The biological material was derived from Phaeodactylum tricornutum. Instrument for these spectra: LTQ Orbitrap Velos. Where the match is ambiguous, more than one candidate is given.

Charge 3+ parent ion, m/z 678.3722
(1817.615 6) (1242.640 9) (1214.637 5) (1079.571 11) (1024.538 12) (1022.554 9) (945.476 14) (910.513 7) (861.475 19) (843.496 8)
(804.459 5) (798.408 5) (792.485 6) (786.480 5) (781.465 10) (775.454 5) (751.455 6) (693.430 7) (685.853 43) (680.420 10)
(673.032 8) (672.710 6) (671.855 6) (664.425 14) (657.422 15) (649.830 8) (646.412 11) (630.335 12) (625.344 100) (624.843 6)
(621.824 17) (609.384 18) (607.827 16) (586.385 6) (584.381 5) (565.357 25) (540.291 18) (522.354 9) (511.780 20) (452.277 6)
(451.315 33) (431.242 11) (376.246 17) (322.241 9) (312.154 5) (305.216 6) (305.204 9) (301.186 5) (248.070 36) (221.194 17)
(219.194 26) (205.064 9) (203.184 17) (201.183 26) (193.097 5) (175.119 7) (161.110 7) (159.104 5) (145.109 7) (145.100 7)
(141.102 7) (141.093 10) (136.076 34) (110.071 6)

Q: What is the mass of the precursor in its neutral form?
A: Evaluating 3 × (m/z − 1.00728) gives 2032.095 Da.

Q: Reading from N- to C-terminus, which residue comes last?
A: Residue: lysine (K).

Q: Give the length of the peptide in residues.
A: Residues: 14.

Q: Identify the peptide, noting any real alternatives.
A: (itraq8)-APIAM(ox)GYVETASAK(itraq8) - 99%

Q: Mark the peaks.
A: 451.32 is y1, 522.35 is y2, 609.38 is y3, 680.42 is y4, 781.47 is y5, 910.51 is y6, 376.25 is b1, 586.39 is b3, 657.42 is b4, 804.46 is b5, 861.48 is b6, 1024.54 is b7, 672.71 is precursor-17^3+, 136.08 is imm Y, 305.22 is cleaved tag

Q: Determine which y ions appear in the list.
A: y1, y2, y3, y4, y5 and y6.

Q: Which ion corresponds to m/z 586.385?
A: Ion: b3. m/z: 586.385. Corresponds to the first 3 residues (API), charge 1+.

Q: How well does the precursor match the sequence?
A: Error -8.7 ppm vs. calculated m/z 678.3781.

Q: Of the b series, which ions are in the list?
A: b1, b3, b4, b5, b6 and b7.